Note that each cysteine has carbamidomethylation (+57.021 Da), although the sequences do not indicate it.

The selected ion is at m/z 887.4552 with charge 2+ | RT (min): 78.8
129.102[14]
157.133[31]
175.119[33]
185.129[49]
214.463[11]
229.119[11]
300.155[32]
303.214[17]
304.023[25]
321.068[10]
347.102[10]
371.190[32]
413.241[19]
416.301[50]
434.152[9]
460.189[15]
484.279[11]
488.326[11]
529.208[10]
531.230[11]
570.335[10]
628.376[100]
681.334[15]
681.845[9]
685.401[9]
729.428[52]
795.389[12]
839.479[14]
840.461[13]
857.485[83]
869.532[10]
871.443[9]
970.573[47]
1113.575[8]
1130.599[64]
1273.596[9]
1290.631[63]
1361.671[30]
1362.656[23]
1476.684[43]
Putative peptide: LAIDACCIQTPDIKR [near certain, 99%]
Formula: C74H128N22O24S2; Calculated mass: 1772.8913 Da; Share of listed intensity explained: 85%; Backbone bonds with an ion: 12 of 14; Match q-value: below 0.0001; Source protein: Fumarate hydratase (HCBAA847_0869, A0AAI8MND8); Order not shown by the fragments: L1-A2, P11-D12
Peaks accounted for: 628.38 y5 | 857.49 y7 | 1130.60 y9 | 1290.63 y10 | 729.43 y6 | 416.30 y3 | 185.13 b2 | 970.57 y8 | 1476.68 y12 | 175.12 y1 | 300.16 AID internal | 371.19 AIDA internal | 157.13 a2 | 1361.67 y11 | 413.24 b4 | 303.21 y2 | 681.33 y11^2 | 460.19 IDAC internal | 839.48 y7-18 | 840.46 y7-17 | 795.39 y13^2 | 229.12 ID internal | 484.28 b5 | 321.07 CC internal | 347.10 DAC internal | 434.15 CCI internal | 1273.60 y10-17 | 1113.58 y9-17

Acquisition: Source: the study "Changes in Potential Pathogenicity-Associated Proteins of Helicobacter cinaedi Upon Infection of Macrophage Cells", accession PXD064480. The sample was taken from Helicobacter cinaedi CCUG 18818 = ATCC BAA-847. Digestion enzyme: trypsin. Run on Q Exactive HF.